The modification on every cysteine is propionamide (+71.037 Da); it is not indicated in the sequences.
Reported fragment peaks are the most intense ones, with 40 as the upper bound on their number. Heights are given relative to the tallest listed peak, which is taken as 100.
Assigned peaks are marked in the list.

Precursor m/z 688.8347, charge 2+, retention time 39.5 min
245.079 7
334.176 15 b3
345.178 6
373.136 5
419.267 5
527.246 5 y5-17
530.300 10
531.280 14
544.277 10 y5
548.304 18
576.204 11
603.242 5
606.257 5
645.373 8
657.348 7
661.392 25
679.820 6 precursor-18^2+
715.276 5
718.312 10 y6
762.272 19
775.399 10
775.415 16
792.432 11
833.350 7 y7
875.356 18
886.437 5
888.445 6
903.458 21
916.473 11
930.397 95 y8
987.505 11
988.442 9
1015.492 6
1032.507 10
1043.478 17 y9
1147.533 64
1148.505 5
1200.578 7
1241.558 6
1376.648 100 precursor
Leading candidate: VAYLPDCPEGNK
Estimated probability: 0.90
PTMs: only the fixed ones; Molecular formula: C60H93N15O20S; Theoretical neutral mass: 1375.6442 Da; Error: +7.7 ppm; Cleavages seen: 5 of 11; Species: Homo sapiens; Stretches of unproven order: V1-Y3, P8-K12

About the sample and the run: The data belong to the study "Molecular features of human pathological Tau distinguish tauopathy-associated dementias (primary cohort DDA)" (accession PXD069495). The sample was taken from Homo sapiens. Experimental condition: material: cerebral cortex; clinical group: chronic traumatic encephalopathy; extract: sarkosyl-insoluble fraction. Protein cleavage by trypsin. Instrument: timsTOF Pro.